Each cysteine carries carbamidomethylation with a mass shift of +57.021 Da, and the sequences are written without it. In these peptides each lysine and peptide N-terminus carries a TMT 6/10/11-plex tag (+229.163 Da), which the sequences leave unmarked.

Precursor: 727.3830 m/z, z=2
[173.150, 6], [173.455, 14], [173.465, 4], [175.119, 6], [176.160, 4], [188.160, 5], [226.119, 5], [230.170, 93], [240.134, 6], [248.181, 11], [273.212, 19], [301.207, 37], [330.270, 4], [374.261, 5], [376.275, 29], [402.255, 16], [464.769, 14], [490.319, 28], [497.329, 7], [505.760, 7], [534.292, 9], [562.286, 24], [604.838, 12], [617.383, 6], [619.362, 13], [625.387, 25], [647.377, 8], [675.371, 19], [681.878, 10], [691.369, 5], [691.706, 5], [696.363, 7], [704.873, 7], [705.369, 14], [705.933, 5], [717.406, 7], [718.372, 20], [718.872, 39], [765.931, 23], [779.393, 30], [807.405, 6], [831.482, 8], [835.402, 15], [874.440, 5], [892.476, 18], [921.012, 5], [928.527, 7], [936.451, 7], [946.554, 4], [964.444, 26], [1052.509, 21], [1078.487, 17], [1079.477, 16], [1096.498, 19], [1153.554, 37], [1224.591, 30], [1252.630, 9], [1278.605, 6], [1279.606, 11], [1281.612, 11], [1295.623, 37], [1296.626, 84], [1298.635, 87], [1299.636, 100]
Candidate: ATCLCENK [99%]
Calculated mass: 1452.7471 Da
Precursor mass error: +3.0 ppm
Cleavages seen: 7 of 7
From protein: Cysteine-rich secretory protein 2 (CRISP2, P16562)
Organism: Homo sapiens
Measured neutral mass: 1452.751 Da
Peak labels: 230.170 (intact tag), 718.872 (precursor-NH3^2), 301.207 (b1), 1153.554 (y7), 779.393 (y4), 376.275 (y1), 490.319 (y2), 964.444 (b6), 562.286 (b3), 1052.509 (y6), 718.372 (precursor-H2O^2), 273.212 (a1), 675.371 (b4), 892.476 (y5), 1078.487 (b7), 402.255 (b2), 835.402 (b5), 619.362 (y3), 534.292 (a3), 647.377 (a4), 936.451 (a6), 807.405 (a5), 374.261 (a2)

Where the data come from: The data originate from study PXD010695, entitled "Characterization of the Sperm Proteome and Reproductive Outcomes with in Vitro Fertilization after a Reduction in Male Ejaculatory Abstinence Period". The sample was sourced from Homo sapiens. The sample: material: sperm from semen; clinical group: normal. Peptides were generated by digestion with trypsin. The instrument in this experiment was Orbitrap Fusion; ions were fragmented by HCD.